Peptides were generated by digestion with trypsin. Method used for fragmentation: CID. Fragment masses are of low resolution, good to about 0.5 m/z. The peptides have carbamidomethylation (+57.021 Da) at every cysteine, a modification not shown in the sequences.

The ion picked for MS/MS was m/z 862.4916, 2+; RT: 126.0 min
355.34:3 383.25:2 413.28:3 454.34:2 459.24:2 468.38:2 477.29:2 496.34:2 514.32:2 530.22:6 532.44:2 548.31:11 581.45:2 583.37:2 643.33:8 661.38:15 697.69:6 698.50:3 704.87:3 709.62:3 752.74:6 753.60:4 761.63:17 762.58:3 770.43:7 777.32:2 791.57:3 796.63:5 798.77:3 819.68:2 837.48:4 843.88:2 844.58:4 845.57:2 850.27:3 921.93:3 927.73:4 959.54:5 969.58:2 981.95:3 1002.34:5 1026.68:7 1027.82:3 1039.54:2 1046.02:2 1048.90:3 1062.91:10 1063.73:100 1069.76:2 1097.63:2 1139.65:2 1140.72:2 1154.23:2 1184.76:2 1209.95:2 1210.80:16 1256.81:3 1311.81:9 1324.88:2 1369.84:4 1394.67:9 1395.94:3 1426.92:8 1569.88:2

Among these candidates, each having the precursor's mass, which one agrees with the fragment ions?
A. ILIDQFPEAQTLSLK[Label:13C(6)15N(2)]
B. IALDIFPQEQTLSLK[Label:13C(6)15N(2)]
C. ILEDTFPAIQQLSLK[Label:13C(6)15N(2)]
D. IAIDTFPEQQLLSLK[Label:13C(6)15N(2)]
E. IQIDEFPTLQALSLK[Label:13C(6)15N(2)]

Final answer: D, IAIDTFPEQQLLSLK[Label:13C(6)15N(2)].

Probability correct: 99%
Peak labels:
y3: 355.34
b4: 413.28
y4: 468.38
b5-H2O: 496.34
b5: 514.32
y9++: 532.44
y5: 581.45
b6: 661.38
y6: 709.62
y13-H2O++: 761.63
y7-H2O: 819.68
y9: 1063.73
y10: 1210.80
b11: 1256.81
y11: 1311.81
b12: 1369.84
y12: 1426.92
b14: 1569.88